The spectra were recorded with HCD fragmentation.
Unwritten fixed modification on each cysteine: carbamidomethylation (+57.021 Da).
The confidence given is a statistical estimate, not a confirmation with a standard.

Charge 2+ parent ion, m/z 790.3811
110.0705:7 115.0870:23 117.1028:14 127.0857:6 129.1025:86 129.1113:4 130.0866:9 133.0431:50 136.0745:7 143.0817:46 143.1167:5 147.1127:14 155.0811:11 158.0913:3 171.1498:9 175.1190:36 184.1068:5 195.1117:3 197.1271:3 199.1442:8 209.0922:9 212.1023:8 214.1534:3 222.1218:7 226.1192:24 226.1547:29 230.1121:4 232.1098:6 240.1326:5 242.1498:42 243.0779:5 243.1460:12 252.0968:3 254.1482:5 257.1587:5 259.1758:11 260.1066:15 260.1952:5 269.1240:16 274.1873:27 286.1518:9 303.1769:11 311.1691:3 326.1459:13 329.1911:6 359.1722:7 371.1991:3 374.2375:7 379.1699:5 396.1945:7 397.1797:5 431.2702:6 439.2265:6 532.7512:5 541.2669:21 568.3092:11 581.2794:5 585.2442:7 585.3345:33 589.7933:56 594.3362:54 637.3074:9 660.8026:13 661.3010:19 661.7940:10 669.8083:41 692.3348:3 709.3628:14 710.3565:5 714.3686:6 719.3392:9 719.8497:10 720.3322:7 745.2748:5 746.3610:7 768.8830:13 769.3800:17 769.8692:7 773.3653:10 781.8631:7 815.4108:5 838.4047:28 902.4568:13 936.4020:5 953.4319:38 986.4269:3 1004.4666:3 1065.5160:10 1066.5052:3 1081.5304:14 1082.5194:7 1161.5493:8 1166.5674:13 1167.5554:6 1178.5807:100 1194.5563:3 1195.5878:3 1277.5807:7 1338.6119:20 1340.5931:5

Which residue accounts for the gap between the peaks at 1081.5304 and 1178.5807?
The distance between the peaks is 97.0503, which fits the residue mass of proline (P), 97.0528.

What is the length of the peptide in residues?
It has 12 residues.

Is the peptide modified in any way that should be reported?
Yes. The peptide carries the following: carbamylation on the N-terminus.

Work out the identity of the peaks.
| m/z | ion |
|---|---|
| 175.1190 | y1 +R |
| 303.1769 | y2 +Q |
| 431.2702 | y3 +K |
| 594.3362 | y4 +Y |
| 709.3628 | y5 +D |
| 838.4047 | y6 +E |
| 953.4319 | y7 +D |
| 1081.5304 | y8 +K |
| 541.2669 | y8(2+) |
| 1178.5807 | y9 +P |
| 589.7933 | y9(2+) |
| 1338.6119 | y10 +C |
| 669.8083 | y10(2+) |
| 719.3392 | y11(2+) +V |
| 143.0817 | b1 +(carb)-V |
| 242.1498 | b2 +V |
| 986.4269 | b8 |
| 1277.5807 | b10 +YK |
| 158.0913 | y1-NH3 |
| 286.1518 | y2-NH3 |
| 692.3348 | y5-NH3 |
| 936.4020 | y7-NH3 |
| 532.7512 | y8-NH3(2+) |
| 1161.5493 | y9-NH3 |
| 581.2794 | y9-NH3(2+) |
| 660.8026 | y10-H2O(2+) |
| 661.3010 | y10-NH3(2+) |
| 115.0870 | a1 |
| 214.1534 | a2 |
| 781.8631 | precursor-NH3(2+) |
| 226.1547 | internal PK |
| 232.1098 | internal VC-CO |
| 257.1587 | internal KQ |
| 260.1066 | internal VC |
| 133.0431 | immonium C(cam) |
| 136.0745 | immonium Y |

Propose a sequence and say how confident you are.
(carb)-VVCPKDEDYKQR (confident, 99%)

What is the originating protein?
Heterogeneous nuclear ribonucleoprotein U (HNRNPU, Q00839), residues 605 to 616.

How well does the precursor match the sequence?
From the calculated m/z, 790.3803, an error of +1.0 ppm follows.

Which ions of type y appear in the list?
y1, y2, y3, y4, y5, y6, y7, y8, y9, y10 and y11.